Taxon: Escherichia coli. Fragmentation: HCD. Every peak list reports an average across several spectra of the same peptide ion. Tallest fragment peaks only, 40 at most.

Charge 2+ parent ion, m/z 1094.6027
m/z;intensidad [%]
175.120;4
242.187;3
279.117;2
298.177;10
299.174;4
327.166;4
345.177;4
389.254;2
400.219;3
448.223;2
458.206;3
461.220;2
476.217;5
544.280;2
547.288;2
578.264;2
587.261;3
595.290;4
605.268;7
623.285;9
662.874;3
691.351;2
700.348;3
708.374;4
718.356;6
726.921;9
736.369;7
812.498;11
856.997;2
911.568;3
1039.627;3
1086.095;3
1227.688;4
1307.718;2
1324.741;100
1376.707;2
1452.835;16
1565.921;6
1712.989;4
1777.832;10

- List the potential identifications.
  1. GSSLMFLKPGMQVPVSQLIR - near certain

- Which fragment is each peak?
  y12 at 1324.741 | y13 at 1452.835 | y7 at 812.498 | y13++ at 726.921 | b6 at 623.285 | b7 at 736.369 | y14 at 1565.921 | b7-H2O at 718.356 | b5 at 476.217 | y11 at 1227.688 | b4 at 345.177 | y1 at 175.120 | y15 at 1712.989 | a7 at 708.374 | b4-H2O at 327.166 | a6 at 595.290 | b5-H2O at 458.206 | y9 at 1039.627 | int. LK at 242.187 | y8 at 911.568 | y12++ at 662.874 | parent-NH3++ at 1086.095 | int. MF at 279.117 | b13 at 1376.707 | y12-NH3 at 1307.718 | y15++ at 856.997 | int. FLK at 389.254 | a5 at 448.223

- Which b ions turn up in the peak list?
  b4, b5, b6, b7 and b13.

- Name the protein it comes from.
  D-alanyl-D-alanine carboxypeptidase DacA (dacA, P0AEB2), residues 114 to 133.

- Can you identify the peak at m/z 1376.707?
  The signal at m/z 1376.707 corresponds to b13, namely the first 13 residues (GSSLMFLKPGMQV), charge 1+.